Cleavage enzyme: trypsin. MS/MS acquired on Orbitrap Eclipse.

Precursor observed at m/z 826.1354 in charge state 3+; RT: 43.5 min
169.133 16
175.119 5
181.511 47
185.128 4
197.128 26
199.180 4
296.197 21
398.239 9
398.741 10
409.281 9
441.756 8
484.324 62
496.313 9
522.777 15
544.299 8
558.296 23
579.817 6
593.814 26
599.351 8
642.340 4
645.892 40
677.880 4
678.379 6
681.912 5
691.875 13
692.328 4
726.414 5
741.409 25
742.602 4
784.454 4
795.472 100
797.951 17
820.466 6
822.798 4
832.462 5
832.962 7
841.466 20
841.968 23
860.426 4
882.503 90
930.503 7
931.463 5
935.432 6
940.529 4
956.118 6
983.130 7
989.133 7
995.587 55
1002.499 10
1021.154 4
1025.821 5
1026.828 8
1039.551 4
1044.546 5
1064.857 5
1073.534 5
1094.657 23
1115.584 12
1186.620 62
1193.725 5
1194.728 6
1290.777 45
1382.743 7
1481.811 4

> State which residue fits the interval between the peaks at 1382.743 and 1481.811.
Spacing 99.068 -> valine (V), residue mass 99.068.

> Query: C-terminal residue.
Arginine, i.e. R.

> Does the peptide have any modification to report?
No.

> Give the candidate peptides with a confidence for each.
IAGGKLDAGFGGAAPVVLSPVDPLVR (prob. 99%)

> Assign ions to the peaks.
169.13,internal-PV-CO
175.12,y1
185.13,b2
197.13,internal-PV
296.20,internal-PVV
398.24,y7 2+
409.28,internal-PVVL
441.76,y8 2+
484.32,y4
496.31,internal-PVVLS
522.78,b12 2+
558.30,b13 2+
593.81,b14 2+
599.35,y5
642.34,b15 2+
645.89,y12 2+
691.88,b16 2+
726.41,b8
741.41,b17 2+
795.47,y7
797.95,b18 2+
820.47,parent-NH3 3+
832.46,b19-H2O 2+
832.96,b19-H2O 2+ isotope
841.47,b19 2+
841.97,b19 2+ isotope
882.50,y8
930.50,b10
995.59,y9
1044.55,b12
1094.66,y10
1115.58,b13
1186.62,b14
1193.73,y11
1194.73,y11 isotope
1290.78,y12
1382.74,b16
1481.81,b17

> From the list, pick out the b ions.
b2, b8, b10, b12, b13, b14, b15, b16, b17, b18 and b19.